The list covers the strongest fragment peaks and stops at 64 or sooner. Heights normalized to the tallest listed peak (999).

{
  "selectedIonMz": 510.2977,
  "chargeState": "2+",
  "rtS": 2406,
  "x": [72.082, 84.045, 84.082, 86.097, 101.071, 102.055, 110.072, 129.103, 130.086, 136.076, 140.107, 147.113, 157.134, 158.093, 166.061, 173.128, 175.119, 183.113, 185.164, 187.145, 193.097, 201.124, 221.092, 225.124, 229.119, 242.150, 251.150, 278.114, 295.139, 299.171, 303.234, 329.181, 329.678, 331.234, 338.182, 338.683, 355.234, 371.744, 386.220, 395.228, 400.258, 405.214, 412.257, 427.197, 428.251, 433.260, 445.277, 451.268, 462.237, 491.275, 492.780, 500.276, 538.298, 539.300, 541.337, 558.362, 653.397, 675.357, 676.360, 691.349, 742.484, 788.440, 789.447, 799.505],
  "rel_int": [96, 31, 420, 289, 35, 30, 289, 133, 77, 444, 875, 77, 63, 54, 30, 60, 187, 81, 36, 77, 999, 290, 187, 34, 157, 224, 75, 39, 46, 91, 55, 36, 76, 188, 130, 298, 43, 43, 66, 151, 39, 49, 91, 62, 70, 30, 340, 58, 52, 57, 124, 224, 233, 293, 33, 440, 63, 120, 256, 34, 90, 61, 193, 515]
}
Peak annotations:
147.113 y1
331.234 y2
445.277 y3
558.362 y4
742.484 y5
371.744 y5 2+
799.505 y6
400.258 y6 2+
221.092 b2
278.114 b3
462.237 b4
129.103 y1-H2O
130.086 y1-NH3
428.251 y3-NH3
541.337 y4-NH3
193.097 a2
355.234 int(GK(prop)I)
405.214 int(YGK(prop))
412.257 int(K(prop)IN)
84.082 immonium K-NH3
86.097 immonium L/I
136.076 immonium Y
Peptide matches:
1) GYGK(prop)INK(prop)K: very likely, 90%
Mods: propionylation on K4 and propionylation on K7
Theoretical neutral mass: 1018.5811 Da
Error: -0.3 ppm
Share of listed intensity explained: 46%
Protein match: Large ribosomal subunit protein uL30 (RPL7, P18124)
Species: Homo sapiens
Observed mass: 1018.581 Da

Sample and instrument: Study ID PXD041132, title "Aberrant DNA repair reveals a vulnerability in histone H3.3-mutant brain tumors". The specimen is from Homo sapiens. Recorded for this sample: strain: U2OS; material: cells (histone gel bands from total extract). The proteins were cleaved with trypsin. Instrument and fragmentation method: Q Exactive HF, HCD.